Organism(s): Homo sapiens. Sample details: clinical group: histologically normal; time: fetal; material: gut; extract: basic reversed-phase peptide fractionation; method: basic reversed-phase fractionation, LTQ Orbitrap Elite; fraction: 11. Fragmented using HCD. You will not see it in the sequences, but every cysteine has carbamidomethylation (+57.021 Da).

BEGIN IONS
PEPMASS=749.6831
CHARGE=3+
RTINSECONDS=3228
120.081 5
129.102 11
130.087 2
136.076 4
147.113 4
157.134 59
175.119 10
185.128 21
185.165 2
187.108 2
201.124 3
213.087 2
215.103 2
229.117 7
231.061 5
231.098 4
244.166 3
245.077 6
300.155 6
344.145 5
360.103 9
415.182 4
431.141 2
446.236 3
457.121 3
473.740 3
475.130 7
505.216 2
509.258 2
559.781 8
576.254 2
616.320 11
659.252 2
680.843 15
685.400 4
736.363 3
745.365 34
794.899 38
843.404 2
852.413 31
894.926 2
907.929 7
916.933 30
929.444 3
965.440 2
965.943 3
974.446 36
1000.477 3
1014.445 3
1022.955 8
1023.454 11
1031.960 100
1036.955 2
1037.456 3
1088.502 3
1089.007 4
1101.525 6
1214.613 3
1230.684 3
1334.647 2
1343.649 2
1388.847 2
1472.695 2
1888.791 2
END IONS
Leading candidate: ALDDEDVEELTASQREAAER [firm, 99%]
Calculated monoisotopic mass: 2246.0299 Da; Mass error: -1.1 ppm; Organism: Homo sapiens; Precursor neutral mass: 2246.027 Da
Ion assignments: a2 157.13, y1 175.12, b2 185.13, internal-DV-CO 187.11, internal-LD-CO 201.12, internal-DV 215.10, internal-LD 229.12, internal-DD 231.06, internal-DE 245.08, b3 300.16, internal-LDD 344.15, internal-DDE 360.10, b4 415.18, y4 446.24, y8 2+ 473.74, internal-DDED 475.13, y9 2+ 509.26, y10 2+ 559.78, y11 2+ 616.32, b6 659.25, y12 2+ 680.84, y13-H2O 2+ 736.36, y13 2+ 745.37, y14 2+ 794.90, y15-H2O 2+ 843.40, y15 2+ 852.41, y16-H2O 2+ 907.93, y16 2+ 916.93, y8-NH3 929.44, y17-H2O 2+ 965.44, y17-H2O 2+ isotope 965.94, y17 2+ 974.45, y9-NH3 1000.48, y18-H2O 2+ 1022.96, y18-NH3 2+ 1023.45, y18 2+ 1031.96, b19 2+ 1036.96, b19 2+ isotope 1037.46, y19 2+ 1088.50, y19 2+ isotope 1089.01, y10-NH3 1101.53, y11-NH3 1214.61, y12-NH3 1343.65, y13-NH3 1472.70